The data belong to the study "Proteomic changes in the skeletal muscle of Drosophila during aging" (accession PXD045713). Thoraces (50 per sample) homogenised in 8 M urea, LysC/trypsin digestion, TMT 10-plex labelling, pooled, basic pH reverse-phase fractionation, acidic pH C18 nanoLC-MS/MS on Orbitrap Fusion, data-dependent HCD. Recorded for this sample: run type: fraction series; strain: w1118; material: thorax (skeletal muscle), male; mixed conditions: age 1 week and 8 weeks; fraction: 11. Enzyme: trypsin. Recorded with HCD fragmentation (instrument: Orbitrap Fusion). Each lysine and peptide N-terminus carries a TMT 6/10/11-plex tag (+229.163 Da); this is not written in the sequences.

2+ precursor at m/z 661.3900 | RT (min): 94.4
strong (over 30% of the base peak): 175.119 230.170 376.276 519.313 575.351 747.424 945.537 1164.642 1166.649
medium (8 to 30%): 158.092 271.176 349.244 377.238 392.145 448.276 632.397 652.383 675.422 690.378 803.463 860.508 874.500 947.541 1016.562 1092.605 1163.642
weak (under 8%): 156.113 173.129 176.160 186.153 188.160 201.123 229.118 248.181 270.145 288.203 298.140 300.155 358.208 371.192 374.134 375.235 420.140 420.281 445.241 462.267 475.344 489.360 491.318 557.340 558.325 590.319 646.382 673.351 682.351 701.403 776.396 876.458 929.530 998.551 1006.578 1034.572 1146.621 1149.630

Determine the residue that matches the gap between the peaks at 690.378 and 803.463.
The difference is 113.085, which corresponds to leucine or isoleucine (L/I), residue mass 113.084.

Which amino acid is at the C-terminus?
Residue: arginine (R).

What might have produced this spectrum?
FAALDLSSLR
Confidence: 99%
Next best: none close

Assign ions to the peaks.
158.092 y1-17
173.129 internal LS-28
175.119 y1
201.123 internal LS
229.118 internal LD
230.170 tag ion
271.176 y2-17
288.203 y2
300.155 internal ALD
349.244 a1
358.208 y3-17
371.192 internal AALD
375.235 y3
377.238 b1
420.281 a2
445.241 y4-17
448.276 b2
462.267 y4
491.318 a3
519.313 b3
557.340 y5-18
558.325 y5-17
575.351 y5
632.397 b4
652.383 prec-18^2+
673.351 y6-17
690.378 y6
747.424 b5
803.463 y7
860.508 b6
874.500 y8
929.530 b7-18
945.537 y9
947.541 b7
1006.578 a8
1016.562 b8-18
1034.572 b8

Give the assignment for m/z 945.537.
The annotation at m/z 945.537 is y9, which stands for the last 9 residues (AALDLSSLR), charge 1+.

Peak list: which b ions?
b1, b2, b3, b4, b5, b6, b7 and b8.